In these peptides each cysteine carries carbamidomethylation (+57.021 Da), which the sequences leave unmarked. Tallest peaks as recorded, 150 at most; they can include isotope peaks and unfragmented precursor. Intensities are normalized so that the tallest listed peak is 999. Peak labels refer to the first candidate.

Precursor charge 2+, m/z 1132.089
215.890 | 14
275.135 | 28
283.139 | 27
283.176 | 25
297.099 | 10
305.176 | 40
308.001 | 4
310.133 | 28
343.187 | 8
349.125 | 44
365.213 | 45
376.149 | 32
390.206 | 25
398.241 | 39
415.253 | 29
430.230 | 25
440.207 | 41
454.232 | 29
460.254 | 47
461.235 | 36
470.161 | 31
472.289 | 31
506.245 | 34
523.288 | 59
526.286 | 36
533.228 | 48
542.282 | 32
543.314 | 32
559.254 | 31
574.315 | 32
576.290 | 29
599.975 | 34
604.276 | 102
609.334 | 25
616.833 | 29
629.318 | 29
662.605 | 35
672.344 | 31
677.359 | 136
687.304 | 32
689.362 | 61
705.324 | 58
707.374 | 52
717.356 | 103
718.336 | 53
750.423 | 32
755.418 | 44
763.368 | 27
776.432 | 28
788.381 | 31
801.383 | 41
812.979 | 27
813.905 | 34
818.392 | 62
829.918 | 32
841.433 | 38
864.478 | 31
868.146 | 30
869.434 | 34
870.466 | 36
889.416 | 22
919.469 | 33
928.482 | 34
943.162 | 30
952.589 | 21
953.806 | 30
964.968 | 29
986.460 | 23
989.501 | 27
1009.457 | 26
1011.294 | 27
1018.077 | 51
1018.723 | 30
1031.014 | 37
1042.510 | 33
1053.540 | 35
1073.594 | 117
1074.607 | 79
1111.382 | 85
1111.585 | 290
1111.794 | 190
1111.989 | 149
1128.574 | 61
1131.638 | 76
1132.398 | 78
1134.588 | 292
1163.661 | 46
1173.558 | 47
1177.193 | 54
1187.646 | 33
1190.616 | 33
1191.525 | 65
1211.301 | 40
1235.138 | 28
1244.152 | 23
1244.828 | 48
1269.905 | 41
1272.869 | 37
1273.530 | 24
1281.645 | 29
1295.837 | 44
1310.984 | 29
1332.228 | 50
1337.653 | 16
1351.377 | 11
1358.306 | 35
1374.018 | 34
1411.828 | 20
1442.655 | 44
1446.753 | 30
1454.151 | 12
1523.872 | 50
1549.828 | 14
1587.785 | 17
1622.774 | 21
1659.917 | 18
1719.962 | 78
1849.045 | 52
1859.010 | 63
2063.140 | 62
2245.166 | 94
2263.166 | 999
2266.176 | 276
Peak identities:
mz,ion
305.176,y3+
677.359,y6+
776.432,y7+
1073.594,y10+
1659.917,y16+
1859.010,y18+
533.228,b4+
604.276,b5+
717.356,b6+
818.392,b7+
801.383,b7-NH3+
1173.558,b11-NH3+
Possible peptides:
* FEQQALTGDSLPSLVCVITGK | 0.90
Calculated mass: 2262.1566 Da
Cleavages seen: 9 of 20
From protein: Chitobiosyldiphosphodolichol beta-mannosyltransferase (Alg1, Q921Q3)
Residues: 302-322
Species: Mus musculus
Measured neutral mass: 2262.163 Da
Stretches of unproven order: F1-Q3, G8-L11, P12-L14, C16-I18, T19-K21

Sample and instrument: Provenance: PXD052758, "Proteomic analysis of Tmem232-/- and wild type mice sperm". The sample under study is from Mus musculus. Recorded for this sample: material: sperm from caudal epididymis; time: 8 weeks old; multiplexed genotypes: Tmem232 knockout and wild type. Digestion protease: trypsin. Spectrometer: timsTOF Pro. Fragment m/z values are singly charged equivalents where a charge could be assigned, and as recorded otherwise.